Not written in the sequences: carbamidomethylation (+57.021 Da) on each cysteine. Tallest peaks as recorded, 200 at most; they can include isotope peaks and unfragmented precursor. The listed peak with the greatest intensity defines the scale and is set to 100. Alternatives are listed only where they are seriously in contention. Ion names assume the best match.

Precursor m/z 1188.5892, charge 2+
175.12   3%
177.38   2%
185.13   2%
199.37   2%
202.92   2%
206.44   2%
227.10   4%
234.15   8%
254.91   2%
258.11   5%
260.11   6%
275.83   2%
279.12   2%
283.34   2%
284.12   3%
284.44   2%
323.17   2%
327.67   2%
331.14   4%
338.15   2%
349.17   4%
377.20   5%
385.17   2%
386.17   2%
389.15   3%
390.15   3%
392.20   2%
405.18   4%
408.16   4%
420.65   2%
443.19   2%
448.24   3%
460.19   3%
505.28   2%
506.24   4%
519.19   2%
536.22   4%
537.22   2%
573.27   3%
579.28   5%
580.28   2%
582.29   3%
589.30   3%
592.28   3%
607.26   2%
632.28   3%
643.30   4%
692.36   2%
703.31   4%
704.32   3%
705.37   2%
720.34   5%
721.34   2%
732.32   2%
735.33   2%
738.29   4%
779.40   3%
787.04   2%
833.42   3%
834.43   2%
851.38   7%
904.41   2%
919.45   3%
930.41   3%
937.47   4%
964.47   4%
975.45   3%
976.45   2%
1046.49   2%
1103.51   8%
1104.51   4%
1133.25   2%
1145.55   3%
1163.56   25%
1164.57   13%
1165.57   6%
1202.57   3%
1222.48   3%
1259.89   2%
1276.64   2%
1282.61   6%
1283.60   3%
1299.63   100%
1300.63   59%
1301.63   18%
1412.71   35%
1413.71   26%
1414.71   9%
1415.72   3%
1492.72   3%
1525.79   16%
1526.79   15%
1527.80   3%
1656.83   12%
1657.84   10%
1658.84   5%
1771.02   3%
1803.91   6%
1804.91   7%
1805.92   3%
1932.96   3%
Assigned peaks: 175.12 is y1, 185.13 is b2, 258.11 is int(QE), 260.11 is int(MQ), 279.12 is int(FM), 331.14 is int(AMQ), 338.15 is int(HEA), 377.20 is y3, 389.15 is int(MQE), 390.15 is int(EFM-18), 405.18 is int(QEF), 408.16 is int(EFM), 460.19 is int(AMQE), 505.28 is int(FMIL), 506.24 is y4, 536.22 is int(MQEF), 537.22 is int(MQEF) iso1, 573.27 is b5, 643.30 is y5, 703.31 is b6-17, 704.32 is b6-17 iso1, 720.34 is b6, 721.34 is b6 iso1, 851.38 is b7, 904.41 is y7, 964.47 is b8, 975.45 is y8, 976.45 is y8 iso1, 1046.49 is y9, 1103.51 is y10, 1104.51 is y10 iso1, 1202.57 is y11, 1282.61 is y12-17, 1283.60 is y12-17 iso1, 1299.63 is y12, 1300.63 is y12 iso1, 1301.63 is y12 iso2, 1412.71 is y13, 1413.71 is y13 iso1, 1414.71 is y13 iso2, 1415.72 is y13 iso3, 1525.79 is y14, 1526.79 is y14 iso1, 1527.80 is y14 iso2, 1656.83 is y15, 1657.84 is y15 iso1, 1658.84 is y15 iso2, 1803.91 is y16, 1804.91 is y16 iso1, 1805.92 is y16 iso2, 1932.96 is y17
Plausible peptides:
  LAMQEFMILPVGAANFHEAMR [very high]
Modifications: none
Formula: C106H166N28O28S3
Monoisotopic mass: 2375.1588 Da
Precursor mass error: +2.1 ppm
Share of listed intensity explained: 72%
Bonds covered: 16 of 20
Neutral mass: 2375.164 Da
Order not fixed by the main ion series: L1-A2, M3-Q4, N15-F16, A19-M20

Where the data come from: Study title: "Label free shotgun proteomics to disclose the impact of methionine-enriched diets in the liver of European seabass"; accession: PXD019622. Sample: Dicentrarchus labrax. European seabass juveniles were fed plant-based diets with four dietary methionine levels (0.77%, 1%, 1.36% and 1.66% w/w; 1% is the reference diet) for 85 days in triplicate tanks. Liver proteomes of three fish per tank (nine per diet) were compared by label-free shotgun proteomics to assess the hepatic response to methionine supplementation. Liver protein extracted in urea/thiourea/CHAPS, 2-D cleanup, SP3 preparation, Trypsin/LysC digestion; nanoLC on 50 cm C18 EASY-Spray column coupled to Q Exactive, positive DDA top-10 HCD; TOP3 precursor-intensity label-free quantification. Sample conditions: material: liver; time: 85 days of feeding. Digestion was done with trypsin. Spectra were acquired on Q Exactive.